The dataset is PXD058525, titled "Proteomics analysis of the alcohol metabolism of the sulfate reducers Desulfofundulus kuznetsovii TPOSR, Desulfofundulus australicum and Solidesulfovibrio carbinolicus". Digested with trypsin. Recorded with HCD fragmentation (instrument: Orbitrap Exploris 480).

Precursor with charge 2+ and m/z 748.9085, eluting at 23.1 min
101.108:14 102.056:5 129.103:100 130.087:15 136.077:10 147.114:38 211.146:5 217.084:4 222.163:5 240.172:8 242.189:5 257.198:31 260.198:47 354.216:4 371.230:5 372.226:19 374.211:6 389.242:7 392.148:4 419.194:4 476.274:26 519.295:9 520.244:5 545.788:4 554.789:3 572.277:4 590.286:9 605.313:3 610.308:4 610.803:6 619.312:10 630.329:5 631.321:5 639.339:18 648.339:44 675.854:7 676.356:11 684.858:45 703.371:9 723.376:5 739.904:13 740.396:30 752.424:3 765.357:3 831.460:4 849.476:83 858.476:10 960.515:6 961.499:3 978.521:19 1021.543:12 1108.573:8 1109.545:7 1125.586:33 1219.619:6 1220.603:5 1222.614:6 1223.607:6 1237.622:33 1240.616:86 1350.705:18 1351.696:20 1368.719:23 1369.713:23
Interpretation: KKDFEPLYSELK (almost certain)
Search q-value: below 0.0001
Neutral mass: 1495.802 Da
Matched peaks: 101.108: a1; 102.056: Imm-E; 129.103: y1-H2O; 130.087: y1-NH3; 136.077: Imm-Y; 147.114: y1; 211.146: internal-PL; 217.084: internal-SE; 240.172: b2-NH3; 242.189: y2-H2O; 257.198: b2; 260.198: y2; 354.216: b3-H2O; 371.230: y3-H2O; 372.226: b3; 374.211: internal-PLY; 389.242: y3; 392.148: internal-DFE; 476.274: y4; 519.295: b4; 520.244: internal-KDFE; 545.788: b9-H2O^2; 554.789: b9^2; 590.286: internal-PLYSE; 610.308: b10-H2O^2; 610.803: b10-NH3^2; 619.312: b10^2; 630.329: b5-H2O; 639.339: y5; 648.339: b5; 675.854: b11^2; 676.356: b11^2 isotope; 684.858: y11^2; 703.371: internal-PLYSEL; 739.904: parent-H2O^2; 740.396: parent-NH3^2; 752.424: y6; 831.460: y7-H2O; 849.476: y7; 858.476: b7; 960.515: y8-H2O; 961.499: y8-NH3; 978.521: y8; 1021.543: b8; 1108.573: b9; 1125.586: y9; 1222.614: y10-H2O; 1237.622: b10; 1240.616: y10; 1350.705: b11; 1351.696: y11-NH3; 1368.719: y11; 1369.713: y11 isotope